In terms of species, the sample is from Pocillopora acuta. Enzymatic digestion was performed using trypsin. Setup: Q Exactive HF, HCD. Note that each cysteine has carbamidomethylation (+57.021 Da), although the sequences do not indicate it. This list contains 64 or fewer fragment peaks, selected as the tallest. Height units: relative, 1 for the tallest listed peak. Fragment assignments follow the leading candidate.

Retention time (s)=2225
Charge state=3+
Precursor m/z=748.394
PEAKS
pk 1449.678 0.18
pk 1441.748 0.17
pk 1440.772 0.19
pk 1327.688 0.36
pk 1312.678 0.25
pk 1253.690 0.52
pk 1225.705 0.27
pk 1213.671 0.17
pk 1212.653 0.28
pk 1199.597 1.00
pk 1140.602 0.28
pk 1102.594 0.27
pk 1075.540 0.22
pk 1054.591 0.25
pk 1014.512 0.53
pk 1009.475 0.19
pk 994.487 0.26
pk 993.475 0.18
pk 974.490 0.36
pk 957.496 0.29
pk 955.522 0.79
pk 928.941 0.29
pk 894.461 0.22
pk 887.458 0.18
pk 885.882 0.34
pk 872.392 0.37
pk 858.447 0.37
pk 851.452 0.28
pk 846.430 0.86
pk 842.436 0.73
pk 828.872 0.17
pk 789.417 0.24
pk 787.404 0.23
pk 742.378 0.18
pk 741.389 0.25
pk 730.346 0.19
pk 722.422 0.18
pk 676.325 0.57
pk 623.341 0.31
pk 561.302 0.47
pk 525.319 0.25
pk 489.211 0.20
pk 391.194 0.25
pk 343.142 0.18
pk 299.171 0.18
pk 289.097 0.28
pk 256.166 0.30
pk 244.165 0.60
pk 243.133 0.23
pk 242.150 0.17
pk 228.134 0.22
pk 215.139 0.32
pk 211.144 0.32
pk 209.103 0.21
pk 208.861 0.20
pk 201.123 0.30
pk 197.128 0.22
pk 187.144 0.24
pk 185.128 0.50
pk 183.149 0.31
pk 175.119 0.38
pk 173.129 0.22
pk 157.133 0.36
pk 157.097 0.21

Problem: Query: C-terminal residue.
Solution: Arginine, written R.

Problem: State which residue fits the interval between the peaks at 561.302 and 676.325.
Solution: Observed 115.023, residue mass 115.027, matched to aspartate (D).

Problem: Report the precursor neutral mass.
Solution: Taking the proton mass 1.00728 off the m/z and then multiplying by 3 gives 2242.160 Da.

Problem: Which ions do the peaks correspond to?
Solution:
- 175.119: y1
- 391.194: y3
- 561.302: y5
- 676.325: y6
- 789.417: y7
- 846.430: y8
- 974.490: y9
- 1075.540: y10
- 1449.678: y14
- 157.097: b2
- 256.166: b3
- 742.378: precursor-H2O+++
- 242.150: int(LAG)
- 299.171: int(QGL)

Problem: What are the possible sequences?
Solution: GVVPLAGTVGESTTQGLDGLSER - 90%
Probably co-isolated: ALIGQYEVFVETK/2 at m/z 748.90, with b2 185.128, y5 623.341, y7 851.452, y8 1014.512, y10 1199.597, y11 1312.678